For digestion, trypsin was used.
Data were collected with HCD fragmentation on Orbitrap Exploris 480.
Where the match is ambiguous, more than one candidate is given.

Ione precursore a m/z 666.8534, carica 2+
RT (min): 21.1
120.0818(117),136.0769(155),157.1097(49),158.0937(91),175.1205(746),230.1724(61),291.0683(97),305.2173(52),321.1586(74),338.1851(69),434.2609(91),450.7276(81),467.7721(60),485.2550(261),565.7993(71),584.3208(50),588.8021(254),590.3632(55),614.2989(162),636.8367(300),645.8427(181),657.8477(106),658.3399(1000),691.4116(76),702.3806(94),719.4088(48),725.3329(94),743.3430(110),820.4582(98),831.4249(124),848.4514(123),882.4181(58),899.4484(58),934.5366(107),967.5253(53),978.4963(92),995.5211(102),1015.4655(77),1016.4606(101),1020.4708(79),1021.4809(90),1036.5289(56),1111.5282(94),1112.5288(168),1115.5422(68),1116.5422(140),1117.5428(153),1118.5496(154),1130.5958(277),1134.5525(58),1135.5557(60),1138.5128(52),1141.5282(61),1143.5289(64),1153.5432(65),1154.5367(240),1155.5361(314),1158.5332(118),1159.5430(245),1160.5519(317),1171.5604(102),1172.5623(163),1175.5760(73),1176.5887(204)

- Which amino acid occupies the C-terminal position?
  R, that is, arginine.

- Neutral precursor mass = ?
  In daltons, 1331.692, from (m/z − 1.00728) × 2.

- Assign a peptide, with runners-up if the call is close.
  (tmtpro)-EREEFYR
Chance of being right: 0.99
Not ruled out: none

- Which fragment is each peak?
  120.0818 Imm-F, 136.0769 Imm-Y, 157.1097 y1-H2O, 158.0937 y1-NH3, 175.1205 y1, 305.2173 cleaved tag, 321.1586 y2-NH3, 338.1851 y2, 434.2609 b1, 485.2550 y3, 590.3632 b2, 614.2989 y4, 657.8477 precursor-H2O(2+), 658.3399 precursor-NH3(2+), 691.4116 a3, 702.3806 b3-NH3, 719.4088 b3, 725.3329 y5-H2O, 743.3430 y5, 820.4582 a4, 831.4249 b4-NH3, 848.4514 b4, 882.4181 y6-NH3, 899.4484 y6, 967.5253 a5, 978.4963 b5-NH3, 995.5211 b5

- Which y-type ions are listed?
  y1, y2, y3, y4, y5 and y6.

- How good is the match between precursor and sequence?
  The m/z should be 666.8470 in theory, so the error is +9.6 ppm.

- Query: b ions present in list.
  b1, b2, b3, b4 and b5.